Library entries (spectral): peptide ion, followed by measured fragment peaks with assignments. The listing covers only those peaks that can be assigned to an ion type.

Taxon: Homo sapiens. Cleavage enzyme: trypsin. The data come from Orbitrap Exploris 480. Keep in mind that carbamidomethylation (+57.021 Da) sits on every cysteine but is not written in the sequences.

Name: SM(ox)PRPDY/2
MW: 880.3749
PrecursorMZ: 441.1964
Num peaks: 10
136.076 5 Imm-Y
171.077 2 b2-CH4SO
182.082 2 y1
235.075 18 b2
324.163 2 y5 2+
394.163 3 y3
397.679 2 y6 2+
409.197 11 p-CH4SO 2+
466.242 6 int PRPD
647.316 100 y5
Conf.: 0.85

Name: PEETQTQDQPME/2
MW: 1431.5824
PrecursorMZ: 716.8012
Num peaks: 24
101.071 4 Imm-Q
102.055 4 Imm-E
148.061 11 y1
227.103 7 b2
279.102 16 y2
356.147 12 b3
358.143 6 y3-H2O
372.153 4 int QDQ
376.155 100 y3
457.193 8 b4
473.200 7 int QTQD
486.204 4 y4-H2O
504.212 4 y4
567.243 5 b5-H2O
585.254 22 b5
668.291 9 b6-H2O
686.302 10 b6
796.349 6 b7-H2O
814.361 13 b7
911.378 8 b8-H2O
912.364 4 b8-NH3
929.390 17 b8
1039.438 17 b9-H2O
1057.447 44 b9
Conf.: 0.99